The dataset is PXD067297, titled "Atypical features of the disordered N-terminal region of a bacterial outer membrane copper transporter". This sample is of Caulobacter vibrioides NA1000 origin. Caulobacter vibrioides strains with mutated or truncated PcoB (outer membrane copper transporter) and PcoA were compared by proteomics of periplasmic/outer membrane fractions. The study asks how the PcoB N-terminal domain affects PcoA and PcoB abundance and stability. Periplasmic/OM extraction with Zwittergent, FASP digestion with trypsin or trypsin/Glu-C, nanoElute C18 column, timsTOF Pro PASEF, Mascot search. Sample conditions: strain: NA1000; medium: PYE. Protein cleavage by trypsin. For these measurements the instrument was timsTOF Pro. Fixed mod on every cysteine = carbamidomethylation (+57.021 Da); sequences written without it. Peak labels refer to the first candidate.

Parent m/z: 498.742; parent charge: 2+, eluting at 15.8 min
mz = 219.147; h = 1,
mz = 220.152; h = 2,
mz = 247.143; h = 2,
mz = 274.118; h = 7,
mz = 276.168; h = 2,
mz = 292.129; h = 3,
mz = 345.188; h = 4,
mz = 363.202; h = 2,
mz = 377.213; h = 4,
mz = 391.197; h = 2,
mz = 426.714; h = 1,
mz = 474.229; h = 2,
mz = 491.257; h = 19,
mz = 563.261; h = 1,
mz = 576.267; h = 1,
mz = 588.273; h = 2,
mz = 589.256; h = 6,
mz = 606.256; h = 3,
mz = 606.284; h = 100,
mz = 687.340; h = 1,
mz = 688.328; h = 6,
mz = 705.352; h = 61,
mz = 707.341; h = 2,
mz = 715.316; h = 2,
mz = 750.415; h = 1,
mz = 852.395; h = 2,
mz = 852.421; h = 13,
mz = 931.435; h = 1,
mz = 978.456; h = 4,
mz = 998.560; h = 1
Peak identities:
  276.168 y2+
  377.213 y3+
  491.257 y4+
  606.284 y5+
  705.352 y6+
  852.421 y7+
  426.714 y7++
  292.129 b3+
  391.197 b4+
  474.229 y4-NH3+
  588.273 y5-H2O+
  589.256 y5-NH3+
  687.340 y6-H2O+
  688.328 y6-NH3+
  274.118 b3-H2O+
  363.202 a4+
  247.143 internal-FV
Peptide: GSFVDNTTR
Confidence: almost certain
Could also be: none close
Modified residues: none
Chemical formula: C41H65N13O16
Monoisotopic mass: 995.4672 Da
Matched intensity: 90%
Cleavages seen: 6 of 8
Organism: Caulobacter vibrioides
Residues whose order the peaks leave open: G1-S2, T8-R9